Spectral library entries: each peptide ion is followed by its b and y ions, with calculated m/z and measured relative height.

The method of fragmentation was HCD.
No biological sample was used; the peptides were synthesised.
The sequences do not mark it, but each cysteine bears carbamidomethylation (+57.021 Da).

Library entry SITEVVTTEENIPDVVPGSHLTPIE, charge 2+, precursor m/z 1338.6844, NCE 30
201.123	5	b2+
302.171	7	b3+
358.197	12	y3+
431.214	21	b4+
459.245	6	y4+
530.282	32	b5+
629.350	13	b6+
709.388	7	y6+
730.398	8	b7+
796.420	7	y7+
831.446	4	b8+
950.494	100	y9+
1049.563	16	y10+
1089.531	4	b10+
1203.574	6	b11+
1316.658	28	b12+
1360.711	80	y13+
1473.795	7	y14+
1587.838	8	y15+
1716.880	4	y16+

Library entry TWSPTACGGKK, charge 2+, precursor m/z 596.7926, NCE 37
147.113	16	y1+
275.208	3	y2+
288.134	70	b2+
332.229	6	y3+
361.187	3	y7++
375.166	7	b3+
389.251	21	y4+
409.713	16	y8++
453.229	7	y9++
549.281	35	y5+
573.267	3	b5+
620.318	32	y6+
721.366	29	y7+
818.419	88	y8+
905.451	100	y9+

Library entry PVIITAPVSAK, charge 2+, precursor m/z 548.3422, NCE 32
147.113	14	y1+
197.128	100	b2+
218.150	5	y2+
305.182	10	y3+
310.213	45	b3+
423.297	5	b4+
501.303	41	y5+
572.340	18	y6+
673.388	59	y7+
786.472	50	y8+
899.556	76	y9+
998.624	10	y10+

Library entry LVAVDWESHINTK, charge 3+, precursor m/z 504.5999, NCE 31
147.113	26	y1+
213.160	54	b2+
248.160	11	y2+
284.197	9	b3+
362.203	21	y3+
414.714	2	y7++
475.287	13	y4+
507.754	28	y8++
565.267	57	y9++
612.346	11	y5+
614.801	28	y10++
632.820	2	b11++
650.320	100	y11++
699.378	33	y6+
699.854	19	y12++
828.421	25	y7+
1014.500	13	y8+
1129.527	27	y9+
1228.596	2	y10+

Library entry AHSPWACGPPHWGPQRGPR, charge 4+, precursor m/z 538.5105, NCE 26
175.119	2	y1+
209.103	80	b2+
290.137	2	b5++
296.135	41	b3+
325.656	2	b6++
329.193	1	y3+
384.217	2	y7++
396.544	1	y10+++
405.671	2	b7++
428.895	14	y11+++
434.182	2	b8++
447.902	6	y12+++
477.257	6	y8++
501.246	9	y13+++
524.925	4	y14+++
545.786	5	y9++
579.267	4	b5+
586.951	12	y15+++
594.313	27	y10++
619.302	100	y16+++
642.839	21	y11++
648.313	80	y17+++
650.305	5	b6+
671.350	34	y12++
751.365	30	y13++
786.884	25	y14++
867.357	5	b8+
879.923	10	y15++
928.450	2	y16++

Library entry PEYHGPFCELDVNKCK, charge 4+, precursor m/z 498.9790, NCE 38
147.113	100	y1+
227.103	43	b2+
264.116	33	b4++
292.627	12	b5++
307.143	97	y2+
324.679	29	y5++
390.166	13	b3+
414.687	25	b7++
435.238	32	y3+
494.703	36	b8++
527.225	13	b4+
549.281	48	y4+
559.224	22	b9++
583.271	10	y9++
584.246	37	b5+
648.350	29	y5+
705.331	11	y11++
763.377	41	y6+
828.367	25	b7+
876.461	14	y7+
1117.441	11	b9+

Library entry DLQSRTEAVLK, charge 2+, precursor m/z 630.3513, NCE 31
147.113	48	y1+
229.118	6	b2+
260.197	52	y2+
357.177	2	b3+
359.265	6	y3+
415.704	4	b7++
430.302	10	y4+
444.209	1	b4+
451.222	18	b8++
452.267	1	y8++
500.757	6	b9++
516.296	7	y9++
557.299	2	b10++
559.345	1	y5+
572.838	34	y10++
600.310	3	b5+
660.393	2	y6+
701.358	1	b6+
816.494	1	y7+
830.400	18	b7+
901.437	55	b8+
903.526	6	y8+
1000.506	100	b9+
1031.584	5	y9+
1113.590	48	b10+